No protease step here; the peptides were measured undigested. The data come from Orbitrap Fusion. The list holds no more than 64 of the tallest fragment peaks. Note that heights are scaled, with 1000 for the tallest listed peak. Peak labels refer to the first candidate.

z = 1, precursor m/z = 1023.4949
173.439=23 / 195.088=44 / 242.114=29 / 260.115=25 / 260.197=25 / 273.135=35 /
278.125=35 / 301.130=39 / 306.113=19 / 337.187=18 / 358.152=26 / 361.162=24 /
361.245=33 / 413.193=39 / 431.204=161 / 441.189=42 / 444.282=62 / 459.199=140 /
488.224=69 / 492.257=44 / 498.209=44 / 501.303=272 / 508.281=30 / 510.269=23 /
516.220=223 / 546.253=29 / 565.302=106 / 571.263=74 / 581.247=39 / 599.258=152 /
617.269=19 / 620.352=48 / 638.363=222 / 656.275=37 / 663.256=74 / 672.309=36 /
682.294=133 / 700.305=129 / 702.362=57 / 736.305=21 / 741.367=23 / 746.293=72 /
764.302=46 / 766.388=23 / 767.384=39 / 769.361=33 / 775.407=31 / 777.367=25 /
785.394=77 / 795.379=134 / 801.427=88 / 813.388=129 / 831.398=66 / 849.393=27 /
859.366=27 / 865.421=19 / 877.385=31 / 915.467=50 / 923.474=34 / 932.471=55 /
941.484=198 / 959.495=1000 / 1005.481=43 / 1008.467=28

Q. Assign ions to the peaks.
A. y2 = 260.197, GM[Oxidation]T internal = 306.113, YHG internal = 358.152, y3 = 361.245, a4 = 431.204, b4-H2O = 441.189, y4-CH4SO = 444.282, b4 = 459.199, a5 = 488.224, b5-H2O = 498.209, y5-CH4SO = 501.303, y4 = 508.281, b5 = 516.220, y5 = 565.302, b6-CH4SO = 599.258, y6-CH4SO = 638.363, b6 = 663.256, b7-CH4SO = 700.305, y6 = 702.362, a7 = 736.305, b7-H2O = 746.293, b7 = 764.302, y7-CH4SO = 801.427, b8-CH4SO = 813.388, a8 = 849.393, y7 = 865.421, b8 = 877.385, prec-CH4SO = 959.495, prec-H2O = 1005.481

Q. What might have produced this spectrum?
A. GTYHGM[Oxidation]TLK
Confidence: near certain

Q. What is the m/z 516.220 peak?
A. That's b5 at m/z 516.220, in other words the first 5 residues (GTYHG), charge 1+.

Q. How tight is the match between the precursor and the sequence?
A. Compared with the calculated m/z (1023.4928), the error amounts to +2.1 ppm.

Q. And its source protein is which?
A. Parafibromin (CDC73, Q6P1J9), residues 313 to 321.